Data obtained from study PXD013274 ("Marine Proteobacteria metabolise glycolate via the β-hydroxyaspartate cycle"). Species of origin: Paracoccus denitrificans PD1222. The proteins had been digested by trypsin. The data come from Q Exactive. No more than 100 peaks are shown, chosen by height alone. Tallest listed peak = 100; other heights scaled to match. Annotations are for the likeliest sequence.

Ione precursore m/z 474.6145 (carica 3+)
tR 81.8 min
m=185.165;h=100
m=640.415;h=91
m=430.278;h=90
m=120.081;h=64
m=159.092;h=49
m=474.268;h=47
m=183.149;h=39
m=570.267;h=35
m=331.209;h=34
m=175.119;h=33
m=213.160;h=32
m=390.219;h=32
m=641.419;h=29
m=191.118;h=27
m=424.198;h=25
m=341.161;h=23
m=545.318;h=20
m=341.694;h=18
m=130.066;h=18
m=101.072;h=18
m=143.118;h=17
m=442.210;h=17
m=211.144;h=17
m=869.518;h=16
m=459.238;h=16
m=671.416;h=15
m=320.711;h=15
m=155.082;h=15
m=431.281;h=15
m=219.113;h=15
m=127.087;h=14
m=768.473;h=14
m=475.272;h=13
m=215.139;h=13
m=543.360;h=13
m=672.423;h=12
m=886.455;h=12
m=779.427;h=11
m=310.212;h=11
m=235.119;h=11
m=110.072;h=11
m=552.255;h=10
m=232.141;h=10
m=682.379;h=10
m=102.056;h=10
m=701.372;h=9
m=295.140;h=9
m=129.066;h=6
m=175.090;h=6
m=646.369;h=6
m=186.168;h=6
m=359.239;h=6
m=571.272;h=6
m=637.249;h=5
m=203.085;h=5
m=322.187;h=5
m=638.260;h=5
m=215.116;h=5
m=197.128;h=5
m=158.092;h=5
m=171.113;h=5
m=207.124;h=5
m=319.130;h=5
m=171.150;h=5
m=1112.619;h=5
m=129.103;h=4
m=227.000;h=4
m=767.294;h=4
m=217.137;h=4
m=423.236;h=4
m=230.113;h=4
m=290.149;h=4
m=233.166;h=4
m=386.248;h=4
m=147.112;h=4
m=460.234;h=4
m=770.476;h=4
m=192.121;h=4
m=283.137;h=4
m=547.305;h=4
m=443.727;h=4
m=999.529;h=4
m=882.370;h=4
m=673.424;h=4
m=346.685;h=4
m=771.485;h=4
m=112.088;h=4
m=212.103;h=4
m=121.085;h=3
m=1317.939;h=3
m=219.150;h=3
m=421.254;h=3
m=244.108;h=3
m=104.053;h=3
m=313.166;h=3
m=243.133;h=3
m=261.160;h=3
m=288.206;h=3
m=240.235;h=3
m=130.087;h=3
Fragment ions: 175.119: y1, 232.141: y2, 331.209: y3, 430.278: y4, 543.360: y5, 640.415: y6, 320.711: y6²⁺, 768.473: y7, 869.518: y8, 1112.619: y10, 213.160: b2, 310.212: b3, 158.092: y1-NH3, 215.116: y2-NH3, 185.165: a2, 127.087: int. PG-CO, 155.082: int. PG, 183.149: int. PI-CO, 197.128: int. VP, 211.144: int. PI, 212.103: int. TQ-H2O, 230.113: int. TQ, 244.108: int. GW, 341.161: int. PGW, 442.210: int. PGWT, 570.267: int. PGWTQ, 101.072: imm. Q, 112.088: imm. R-NH3, 159.092: imm. W, 186.168: a2 iso1, 431.281: y4 iso1, 571.272: int. PGWTQ iso1, 641.419: y6 iso1
Peptide call: LVPGWTQPIVVGR 0.99
Modifications: none
Theoretical neutral mass: 1420.8191 Da
Precursor error: +1.8 ppm
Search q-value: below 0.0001
Source protein: Isocitrate dehydrogenase [NADP] (Pden_2961, A1B6A1)
Protein positions: 120-132
Precursor neutral mass: 1420.822 Da